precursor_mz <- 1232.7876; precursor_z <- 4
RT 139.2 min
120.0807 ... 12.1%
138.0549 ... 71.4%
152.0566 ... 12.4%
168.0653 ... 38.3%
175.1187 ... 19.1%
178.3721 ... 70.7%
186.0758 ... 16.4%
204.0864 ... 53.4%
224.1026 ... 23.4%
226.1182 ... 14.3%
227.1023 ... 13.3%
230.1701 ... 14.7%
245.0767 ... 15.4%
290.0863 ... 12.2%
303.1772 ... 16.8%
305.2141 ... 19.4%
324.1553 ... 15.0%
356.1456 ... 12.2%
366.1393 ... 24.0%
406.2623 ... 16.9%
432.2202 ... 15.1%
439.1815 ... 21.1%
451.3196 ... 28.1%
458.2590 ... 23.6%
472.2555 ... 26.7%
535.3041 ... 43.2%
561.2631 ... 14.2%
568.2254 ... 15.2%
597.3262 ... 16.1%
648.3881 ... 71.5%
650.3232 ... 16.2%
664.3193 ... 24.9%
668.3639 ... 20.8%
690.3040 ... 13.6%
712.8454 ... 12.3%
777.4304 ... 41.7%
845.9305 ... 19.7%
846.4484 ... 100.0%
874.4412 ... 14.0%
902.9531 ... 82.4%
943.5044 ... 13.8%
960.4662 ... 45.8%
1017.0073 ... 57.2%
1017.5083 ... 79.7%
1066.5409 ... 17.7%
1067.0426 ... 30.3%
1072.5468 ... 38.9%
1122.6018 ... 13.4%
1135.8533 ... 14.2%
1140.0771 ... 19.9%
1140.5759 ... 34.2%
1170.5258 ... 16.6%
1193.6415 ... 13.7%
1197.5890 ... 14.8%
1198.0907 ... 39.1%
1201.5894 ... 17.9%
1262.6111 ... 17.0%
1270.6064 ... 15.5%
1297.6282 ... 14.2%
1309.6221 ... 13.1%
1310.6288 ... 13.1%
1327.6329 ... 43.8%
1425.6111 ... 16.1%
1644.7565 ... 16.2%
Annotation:
y1 +R 175.1187
y2 +Q 303.1772
y3 +E 432.2202
y4 +E 561.2631
y5 +E 690.3040
y6 +K[TMTpro] 1122.6018
y7 +A 1193.6415
y7(2+) 597.3262
y9(2+) +AA 668.3639
y12(2+) +PEE 845.9305
y13(2+) +G 874.4412
y14(2+) +G 902.9531
y15(2+) +D 960.4662
y16(2+) +I 1017.0073
y17(2+) +V 1066.5409
y18(2+) +F 1140.0771
y19(2+) +D 1197.5890
y21(2+) +AE 1297.6282
y28(3+) 1135.8533
b1 +[TMTpro]-T 406.2623
b2 +E 535.3041
b3 +L 648.3881
b4 +E 777.4304
b7 +S[Phospho]PE 1170.5258
b5-H3PO4 846.4484
b6-H3PO4 943.5044
b7-H3PO4 1072.5468
b8-H3PO4 1201.5894
b10-H3PO4 1425.6111
int. PE 227.1023
int. ED 245.0767
int. PPE 324.1553
int. PEE 356.1456
int. PPED 439.1815
int. PPEDE 568.2254
imm(F) 120.0807
tag ion 305.2141
y16(2+)+i 1017.5083
y17(2+)+i 1067.0426
y18(2+)+i 1140.5759
y19(2+)+i 1198.0907
Proposed sequence: [TMTpro]-TELES[Phospho]PEES[Phospho]GPPEDEEDAEDFVIDGGPEEAAAK[TMTpro]EEEQR
Posterior probability: 99%
Competing matches: none close
Chemical formula: C188[13C]14H311N45[15N]4O89P2
Precursor mass error: +1.4 ppm
Bond coverage: 23 of 37
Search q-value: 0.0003
Protein: Protein tyrosine phosphatase receptor type C-associated protein (Ptprcap, Q64697)
Position in protein: 95-132
Organism: Mus musculus
Residues the ladder does not order: S5-E7, E8-G10, P11-D17, A18-E19, P27-E29

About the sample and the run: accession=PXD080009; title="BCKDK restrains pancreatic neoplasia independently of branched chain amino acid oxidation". Species sampled: Mus musculus. Conditions of this sample: material: pancreas tissue; extract: phosphopeptide enrichment (Fe-NTA). Proteins were cut into peptides with trypsin. For these measurements the instrument was Orbitrap Fusion Lumos and fragmentation was done by HCD.